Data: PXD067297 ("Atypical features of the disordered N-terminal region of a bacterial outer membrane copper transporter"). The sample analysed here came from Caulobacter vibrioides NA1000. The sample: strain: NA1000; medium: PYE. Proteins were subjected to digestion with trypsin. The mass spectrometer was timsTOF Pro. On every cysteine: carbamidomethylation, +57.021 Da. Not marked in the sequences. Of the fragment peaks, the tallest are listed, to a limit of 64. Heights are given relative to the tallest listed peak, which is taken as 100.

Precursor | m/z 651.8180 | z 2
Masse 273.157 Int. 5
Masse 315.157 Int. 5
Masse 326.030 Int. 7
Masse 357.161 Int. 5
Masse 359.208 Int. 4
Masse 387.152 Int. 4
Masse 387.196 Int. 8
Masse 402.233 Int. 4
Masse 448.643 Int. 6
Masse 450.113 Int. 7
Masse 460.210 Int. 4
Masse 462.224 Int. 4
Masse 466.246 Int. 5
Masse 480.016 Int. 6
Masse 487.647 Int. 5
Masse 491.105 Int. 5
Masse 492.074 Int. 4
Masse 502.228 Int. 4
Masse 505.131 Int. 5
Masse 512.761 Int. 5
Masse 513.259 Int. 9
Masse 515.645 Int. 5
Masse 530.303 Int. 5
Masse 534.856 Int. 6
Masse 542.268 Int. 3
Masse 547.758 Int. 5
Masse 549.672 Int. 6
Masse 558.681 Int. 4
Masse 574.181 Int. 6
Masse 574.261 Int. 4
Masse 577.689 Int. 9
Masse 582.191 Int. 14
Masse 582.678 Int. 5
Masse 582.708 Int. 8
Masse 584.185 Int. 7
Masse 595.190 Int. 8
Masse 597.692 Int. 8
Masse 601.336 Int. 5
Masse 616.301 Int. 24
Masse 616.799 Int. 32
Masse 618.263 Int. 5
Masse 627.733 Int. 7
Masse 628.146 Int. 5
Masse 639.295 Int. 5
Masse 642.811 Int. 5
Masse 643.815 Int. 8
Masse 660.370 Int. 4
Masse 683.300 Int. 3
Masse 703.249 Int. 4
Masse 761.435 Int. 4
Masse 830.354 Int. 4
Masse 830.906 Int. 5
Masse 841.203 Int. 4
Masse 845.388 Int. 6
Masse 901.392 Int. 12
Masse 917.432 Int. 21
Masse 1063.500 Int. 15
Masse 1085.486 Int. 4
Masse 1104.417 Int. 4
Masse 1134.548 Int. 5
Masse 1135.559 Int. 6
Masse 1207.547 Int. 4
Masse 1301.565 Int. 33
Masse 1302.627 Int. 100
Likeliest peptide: APAFADEAQPSAK
Estimated confidence: 0.99
Elemental formula: C57H87N15O20
Mass error: -2.9 ppm
Backbone bonds with an ion: 9 of 12
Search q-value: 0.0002
Residues whose order the peaks leave open: D6-E7, P10-S11, A12-K13
Annotated peaks:
Masse 273.157 Int. 5 = n/a
Masse 315.157 Int. 5 = n/a
Masse 326.030 Int. 7 = n/a
Masse 357.161 Int. 5 = n/a
Masse 359.208 Int. 4 = a4
Masse 387.152 Int. 4 = n/a
Masse 387.196 Int. 8 = b4
Masse 402.233 Int. 4 = y4
Masse 448.643 Int. 6 = n/a
Masse 450.113 Int. 7 = n/a
Masse 460.210 Int. 4 = n/a
Masse 462.224 Int. 4 = n/a
Masse 466.246 Int. 5 = n/a
Masse 480.016 Int. 6 = n/a
Masse 487.647 Int. 5 = n/a
Masse 491.105 Int. 5 = n/a
Masse 492.074 Int. 4 = n/a
Masse 502.228 Int. 4 = n/a
Masse 505.131 Int. 5 = n/a
Masse 512.761 Int. 5 = n/a
Masse 513.259 Int. 9 = y5-NH3
Masse 515.645 Int. 5 = n/a
Masse 530.303 Int. 5 = y5
Masse 534.856 Int. 6 = n/a
Masse 542.268 Int. 3 = n/a
Masse 547.758 Int. 5 = n/a
Masse 549.672 Int. 6 = n/a
Masse 558.681 Int. 4 = n/a
Masse 574.181 Int. 6 = n/a
Masse 574.261 Int. 4 = n/a
Masse 577.689 Int. 9 = n/a
Masse 582.191 Int. 14 = n/a
Masse 582.678 Int. 5 = n/a
Masse 582.708 Int. 8 = n/a
Masse 584.185 Int. 7 = n/a
Masse 595.190 Int. 8 = n/a
Masse 597.692 Int. 8 = n/a
Masse 601.336 Int. 5 = y6
Masse 616.301 Int. 24 = y12++
Masse 616.799 Int. 32 = y12++ iso1
Masse 618.263 Int. 5 = n/a
Masse 627.733 Int. 7 = n/a
Masse 628.146 Int. 5 = n/a
Masse 639.295 Int. 5 = n/a
Masse 642.811 Int. 5 = p-H2O++
Masse 643.815 Int. 8 = n/a
Masse 660.370 Int. 4 = n/a
Masse 683.300 Int. 3 = n/a
Masse 703.249 Int. 4 = n/a
Masse 761.435 Int. 4 = n/a
Masse 830.354 Int. 4 = n/a
Masse 830.906 Int. 5 = n/a
Masse 841.203 Int. 4 = n/a
Masse 845.388 Int. 6 = y8
Masse 901.392 Int. 12 = b9
Masse 917.432 Int. 21 = n/a
Masse 1063.500 Int. 15 = y10
Masse 1085.486 Int. 4 = b11
Masse 1104.417 Int. 4 = n/a
Masse 1134.548 Int. 5 = y11
Masse 1135.559 Int. 6 = y11 iso1
Masse 1207.547 Int. 4 = n/a
Masse 1301.565 Int. 33 = n/a
Masse 1302.627 Int. 100 = p